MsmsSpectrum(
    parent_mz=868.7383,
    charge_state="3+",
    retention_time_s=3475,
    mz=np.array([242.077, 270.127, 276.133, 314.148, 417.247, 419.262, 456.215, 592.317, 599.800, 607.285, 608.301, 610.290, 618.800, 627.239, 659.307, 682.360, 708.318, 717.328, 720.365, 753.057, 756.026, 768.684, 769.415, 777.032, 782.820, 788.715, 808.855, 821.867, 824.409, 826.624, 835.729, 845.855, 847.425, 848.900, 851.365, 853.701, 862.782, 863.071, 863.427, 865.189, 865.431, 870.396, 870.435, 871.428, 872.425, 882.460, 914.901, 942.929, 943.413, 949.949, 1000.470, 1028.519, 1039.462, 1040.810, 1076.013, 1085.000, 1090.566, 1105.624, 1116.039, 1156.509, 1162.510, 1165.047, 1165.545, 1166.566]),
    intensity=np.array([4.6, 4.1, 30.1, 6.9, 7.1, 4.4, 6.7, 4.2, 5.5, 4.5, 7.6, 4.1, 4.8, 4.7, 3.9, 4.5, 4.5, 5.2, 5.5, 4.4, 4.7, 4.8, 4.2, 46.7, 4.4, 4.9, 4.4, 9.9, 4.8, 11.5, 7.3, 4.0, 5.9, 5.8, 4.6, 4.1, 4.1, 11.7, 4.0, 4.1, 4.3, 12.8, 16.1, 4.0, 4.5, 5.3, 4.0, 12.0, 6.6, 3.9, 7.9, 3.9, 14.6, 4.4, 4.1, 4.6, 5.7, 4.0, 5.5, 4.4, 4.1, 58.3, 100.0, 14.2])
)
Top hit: FQPSFIGMESAGIHETTYNSIM[+15.9949]K
ID confidence: 0.65
Alternatives: none in contention
Ions assigned: y21 2+ isotope = 1165.545; y21 2+ = 1165.047; y21 3+ = 777.032; b2 = 276.133; y17 2+ = 942.929; precursor-NH3 3+ = 863.071; y5 = 608.301; y15 2+ = 848.900; b6 = 720.365; b5 = 607.285; y7 = 872.425; y21-NH3 2+ = 1156.509

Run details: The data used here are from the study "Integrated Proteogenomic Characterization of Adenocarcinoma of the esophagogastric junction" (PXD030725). Sample origin: Homo sapiens. Experimental condition: material: esophagogastric junction tissue. Proteolysis: trypsin. Measured on autoflex.